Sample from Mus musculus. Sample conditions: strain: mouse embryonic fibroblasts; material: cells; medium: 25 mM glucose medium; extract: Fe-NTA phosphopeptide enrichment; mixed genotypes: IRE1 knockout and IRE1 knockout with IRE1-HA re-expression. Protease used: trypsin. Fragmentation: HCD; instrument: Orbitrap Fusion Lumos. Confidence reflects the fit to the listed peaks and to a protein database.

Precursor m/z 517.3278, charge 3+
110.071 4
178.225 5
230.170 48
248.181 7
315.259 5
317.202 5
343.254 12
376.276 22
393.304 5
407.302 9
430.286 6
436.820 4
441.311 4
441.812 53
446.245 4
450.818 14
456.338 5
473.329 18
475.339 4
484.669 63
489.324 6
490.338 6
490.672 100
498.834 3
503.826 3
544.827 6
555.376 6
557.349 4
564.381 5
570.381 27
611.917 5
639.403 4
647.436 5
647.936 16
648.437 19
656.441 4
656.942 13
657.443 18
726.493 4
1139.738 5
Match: [+229.1629]-LLK[+229.1629]S[+79.9663]PPK[+229.1629]
Confidence: near certain
Modified residues: a TMT 6/10/11-plex tag on the N-terminus, a TMT 6/10/11-plex tag on K3, phosphorylation on S4 and a TMT 6/10/11-plex tag on K7
Chemical formula: C61[13C]12H128N12[15N]3O18P
Calculated monoisotopic mass: 1548.9613 Da
Cleavages seen: 6 of 6
Organism: Mus musculus
Observed mass: 1548.962 Da
Residues whose order the peaks leave open: none
Ion assignments: {"y1": 376.28, "y2": 473.33, "y3": 570.38, "b1": 343.25, "b2": 456.34, "b3(2+)": 407.30, "y4-H3PO4": 639.40, "y5-H3PO4(2+)": 498.83, "y6-H3PO4(2+)": 555.38, "b4-H3PO4(2+)": 441.81, "b5-H3PO4(2+)": 490.34, "a1": 315.26, "precursor-H3PO4(3+)": 484.67, "tag ion": 230.17}